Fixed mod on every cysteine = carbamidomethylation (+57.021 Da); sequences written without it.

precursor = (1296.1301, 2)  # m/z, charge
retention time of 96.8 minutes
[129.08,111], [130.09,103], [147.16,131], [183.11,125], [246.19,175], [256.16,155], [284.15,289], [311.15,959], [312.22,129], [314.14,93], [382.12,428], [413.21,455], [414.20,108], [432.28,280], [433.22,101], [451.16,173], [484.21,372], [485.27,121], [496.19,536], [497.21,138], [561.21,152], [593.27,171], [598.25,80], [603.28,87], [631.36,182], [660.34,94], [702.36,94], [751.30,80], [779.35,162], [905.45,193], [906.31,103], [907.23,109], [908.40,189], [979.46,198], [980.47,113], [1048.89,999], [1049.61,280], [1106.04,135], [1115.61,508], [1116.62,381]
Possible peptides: {"(pyro)-QAQANPWEAFAAAHPIGSTVEGEVK": "99%"}
Mods: cyclisation to pyroglutamate on the N-terminus
Formula: C116H171N31O37
Share of listed intensity explained: 70%
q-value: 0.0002
Source protein: 30S ribosomal protein S1 (rpsA, A0A147J5T8)
Measured neutral mass: 2590.246 Da
Order taken from the database: Q1-A2, F10-H14, P15-I16, G17-T19, G22-E23
Marked peaks:
147.16	y1
246.19	y2
432.28	y4
561.21	y5
660.34	y6
905.45	y9
1115.61	y11
1048.89	y20++
1106.04	y21++
183.11	b2
311.15	b3
382.12	b4
496.19	b5
593.27	b6
779.35	b7
908.40	b8
979.46	b9
129.08	y1-H2O
751.30	a7
433.22	y4 M+1
497.21	b5 M+1
906.31	y9 M+1
980.47	b9 M+1
1116.62	y11 M+1

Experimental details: Organisms in this study: Rhizobium sp. Leaf68 and Sphingomonas sp. Leaf257. The peptides result from digestion with trypsin. Spectra from Orbitrap Fusion, fragmentation method HCD. Low-resolution MS/MS; allow 0.5 m/z on fragment masses.